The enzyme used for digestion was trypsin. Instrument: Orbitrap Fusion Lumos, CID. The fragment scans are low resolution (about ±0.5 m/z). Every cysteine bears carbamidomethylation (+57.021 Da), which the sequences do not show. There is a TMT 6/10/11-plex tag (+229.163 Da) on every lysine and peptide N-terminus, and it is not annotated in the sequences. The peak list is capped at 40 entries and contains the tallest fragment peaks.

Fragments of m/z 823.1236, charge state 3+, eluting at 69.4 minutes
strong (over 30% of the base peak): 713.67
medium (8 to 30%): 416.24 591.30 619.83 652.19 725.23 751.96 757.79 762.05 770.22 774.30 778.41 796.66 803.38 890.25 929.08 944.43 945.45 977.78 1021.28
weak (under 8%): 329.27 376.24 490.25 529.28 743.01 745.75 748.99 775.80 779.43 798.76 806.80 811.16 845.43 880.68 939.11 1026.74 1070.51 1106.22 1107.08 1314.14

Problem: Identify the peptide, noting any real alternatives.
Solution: VSPPPAPS[+79.9663]PPKAPDTNK
Estimated probability: 0.99

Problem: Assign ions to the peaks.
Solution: 376.24 -> y(1); 490.25 -> y(2); 591.30 -> y(3); 803.38 -> y(5); 713.67 -> y(9)++; 845.43 -> y(11)++; 1026.74 -> y(15)++; 1070.51 -> y(16)++; 329.27 -> b(1); 416.24 -> b(2); 778.41 -> b(6); 939.11 -> b(14)++; 929.08 -> y(14)-H3PO4++; 1021.28 -> y(16)-H3PO4++; 944.43 -> b(8)-H3PO4; 890.25 -> b(14)-H3PO4++; 796.66 -> y(11)-H3PO4++ or y(10)++; 977.78 -> y(15)-H3PO4++ or y(14)++; 779.43 -> b(6) 13C; 945.45 -> b(8)-H3PO4 13C

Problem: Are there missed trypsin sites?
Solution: 1, on the C-terminal side of K11.

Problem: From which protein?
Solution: Insulin receptor substrate 4 (IRS4, O14654), residues 750 to 766.